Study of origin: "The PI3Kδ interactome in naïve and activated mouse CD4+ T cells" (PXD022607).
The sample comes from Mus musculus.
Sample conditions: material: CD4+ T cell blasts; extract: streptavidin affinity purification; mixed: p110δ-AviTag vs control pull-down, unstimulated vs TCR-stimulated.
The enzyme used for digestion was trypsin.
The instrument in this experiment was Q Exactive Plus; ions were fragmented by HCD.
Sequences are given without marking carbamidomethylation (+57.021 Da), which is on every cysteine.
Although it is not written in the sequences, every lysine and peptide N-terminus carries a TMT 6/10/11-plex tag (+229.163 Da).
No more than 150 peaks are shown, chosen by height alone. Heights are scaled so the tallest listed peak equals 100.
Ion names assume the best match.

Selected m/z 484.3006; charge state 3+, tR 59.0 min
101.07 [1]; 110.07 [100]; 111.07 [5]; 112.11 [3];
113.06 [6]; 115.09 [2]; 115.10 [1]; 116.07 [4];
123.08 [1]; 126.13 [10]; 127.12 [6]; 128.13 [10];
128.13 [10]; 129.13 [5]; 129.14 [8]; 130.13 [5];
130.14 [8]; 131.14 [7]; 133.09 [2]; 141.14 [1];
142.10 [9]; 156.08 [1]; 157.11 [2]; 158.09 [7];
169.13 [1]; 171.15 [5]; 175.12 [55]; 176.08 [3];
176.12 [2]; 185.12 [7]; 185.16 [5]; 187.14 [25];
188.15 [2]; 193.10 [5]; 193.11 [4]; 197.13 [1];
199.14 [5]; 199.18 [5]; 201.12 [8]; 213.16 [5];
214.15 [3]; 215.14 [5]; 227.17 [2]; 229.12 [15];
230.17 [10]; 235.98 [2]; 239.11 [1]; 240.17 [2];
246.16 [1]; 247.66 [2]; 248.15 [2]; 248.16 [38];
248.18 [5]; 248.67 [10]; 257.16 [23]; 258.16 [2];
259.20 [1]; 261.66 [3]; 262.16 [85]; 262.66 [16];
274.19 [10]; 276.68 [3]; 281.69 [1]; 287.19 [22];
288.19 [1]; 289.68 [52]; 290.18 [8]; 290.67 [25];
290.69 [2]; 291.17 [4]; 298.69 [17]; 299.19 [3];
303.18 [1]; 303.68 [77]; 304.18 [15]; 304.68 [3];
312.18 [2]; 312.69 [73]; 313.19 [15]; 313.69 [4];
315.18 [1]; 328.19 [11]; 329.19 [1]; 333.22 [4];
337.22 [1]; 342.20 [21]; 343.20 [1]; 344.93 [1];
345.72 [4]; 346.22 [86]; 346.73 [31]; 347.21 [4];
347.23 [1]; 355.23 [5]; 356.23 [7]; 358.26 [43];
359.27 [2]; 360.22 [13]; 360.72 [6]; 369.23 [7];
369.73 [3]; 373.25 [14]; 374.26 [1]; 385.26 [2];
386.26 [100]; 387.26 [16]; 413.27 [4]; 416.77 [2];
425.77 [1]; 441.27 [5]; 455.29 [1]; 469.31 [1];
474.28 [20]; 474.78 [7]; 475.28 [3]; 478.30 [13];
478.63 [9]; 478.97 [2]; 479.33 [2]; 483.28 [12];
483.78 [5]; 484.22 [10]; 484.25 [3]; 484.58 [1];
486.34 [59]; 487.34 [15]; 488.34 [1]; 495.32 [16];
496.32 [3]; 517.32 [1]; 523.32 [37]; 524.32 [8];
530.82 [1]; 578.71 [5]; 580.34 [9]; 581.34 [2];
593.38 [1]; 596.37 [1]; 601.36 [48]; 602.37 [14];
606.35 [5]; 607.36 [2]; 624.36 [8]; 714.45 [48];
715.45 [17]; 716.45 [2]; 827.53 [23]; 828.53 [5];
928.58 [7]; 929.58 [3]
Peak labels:
ion	m/z
Imm-H	110.07
Imm-H isotope	111.07
reporter	126.13
reporter	127.12
reporter	128.13
reporter	128.13
reporter	129.13
reporter	129.14
reporter	130.13
reporter	130.14
reporter	131.14
y1-18	157.11
y1-17	158.09
int. VV-28	171.15
y1	175.12
y1 isotope	176.12
int. LV-28	185.16
int. TL-28	187.14
int. TL-28 isotope	188.15
int. TL-18	197.13
int. VV	199.14
int. LL-28	199.18
int. LD-28	201.12
int. LV	213.16
int. TL	215.14
int. LL	227.17
int. LD	229.12
intact tag	230.17
int. HT	239.11
y2-17	257.16
y2-17 isotope	258.16
a1	259.20
b3^2	262.16
b3^2 isotope	262.66
y2	274.19
b1	287.19
b1 isotope	288.19
b4-18^2	303.68
b4-18^2 isotope	304.18
b4-18^2 2nd isotope	304.68
b4^2	312.69
b4^2 isotope	313.19
b4^2 2nd isotope	313.69
int. DLV	328.19
int. DLV isotope	329.19
int. LLD	342.20
int. LLD isotope	343.20
y3-17	356.23
a2	358.26
a2 isotope	359.27
b5-18^2	360.22
b5-18^2 isotope	360.72
b5^2	369.23
b5^2 isotope	369.73
y3	373.25
y3 isotope	374.26
b2	386.26
b2 isotope	387.26
b6-18^2	416.77
b6^2	425.77
int. LDLV	441.27
int. LLDL	455.29
y4-17	469.31
b7-18^2	474.28
b7-18^2 isotope	474.78
b7-18^2 2nd isotope	475.28
precursor-18^3	478.30
precursor-18^3 isotope	478.63
precursor-18^3 2nd isotope	478.97
y4	486.34
y4 isotope	487.34
y4 2nd isotope	488.34
a3	495.32
a3 isotope	496.32
b3	523.32
b3 isotope	524.32
b8-18^2	530.82
a4	596.37
y5	601.36
y5 isotope	602.37
b4-18	606.35
b4-18 isotope	607.36
b4	624.36
y6	714.45
y6 isotope	715.45
y6 2nd isotope	716.45
y7	827.53
y7 isotope	828.53
y8	928.58
y8 isotope	929.58
Shortlist:
1. GVHTLLDLVVR (confidence 99%)
Formula: C63[13C]4H116N17[15N]O17; Precursor mass error: -4.9 ppm; Intensity explained: 75%; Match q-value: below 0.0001; Protein match: Exosome complex component RRP41 (Exosc4, Q921I9); Species: Mus musculus; Order taken from the database: none